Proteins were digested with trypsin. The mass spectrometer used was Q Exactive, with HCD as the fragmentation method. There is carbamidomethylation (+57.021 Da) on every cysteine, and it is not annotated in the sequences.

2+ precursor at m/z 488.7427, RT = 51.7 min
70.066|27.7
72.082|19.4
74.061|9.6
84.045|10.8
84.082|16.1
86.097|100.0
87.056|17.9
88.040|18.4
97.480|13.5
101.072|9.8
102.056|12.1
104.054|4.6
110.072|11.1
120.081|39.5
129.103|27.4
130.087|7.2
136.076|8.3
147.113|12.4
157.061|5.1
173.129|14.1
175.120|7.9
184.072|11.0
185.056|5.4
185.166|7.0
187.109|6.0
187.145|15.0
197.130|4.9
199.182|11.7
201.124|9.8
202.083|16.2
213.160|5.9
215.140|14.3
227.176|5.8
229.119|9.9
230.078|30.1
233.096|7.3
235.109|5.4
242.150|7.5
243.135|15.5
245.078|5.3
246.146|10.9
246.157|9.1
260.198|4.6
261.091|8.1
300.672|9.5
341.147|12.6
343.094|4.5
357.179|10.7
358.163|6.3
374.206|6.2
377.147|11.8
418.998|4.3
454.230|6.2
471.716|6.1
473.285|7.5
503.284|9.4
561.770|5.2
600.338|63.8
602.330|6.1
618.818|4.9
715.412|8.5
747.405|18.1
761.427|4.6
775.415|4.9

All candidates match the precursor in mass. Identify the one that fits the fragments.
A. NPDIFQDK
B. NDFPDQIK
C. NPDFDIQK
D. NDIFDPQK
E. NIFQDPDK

NDFPDQIK, labeled B.

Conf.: 0.95
Fragment matches: 147.113 is y1 +K | 260.198 is y2 +I | 503.284 is y4 +DQ | 600.338 is y5 +P | 300.672 is y5 2+ | 747.405 is y6 +F | 374.206 is y6 2+ | 230.078 is b2 +ND | 377.147 is b3 +F | 129.103 is y1-H2O | 130.087 is y1-NH3 | 87.056 is a1 | 202.083 is a2 | 242.150 is int(QI) | 341.147 is int(PDQ) | 357.179 is int(DQI) | 454.230 is int(PDQI) | 70.066 is Imm-P | 84.045 is Imm-Q-NH3 | 84.082 is Imm-K-NH3 | 86.097 is Imm-L/I | 88.040 is Imm-D | 101.072 is Imm-Q | 120.081 is Imm-F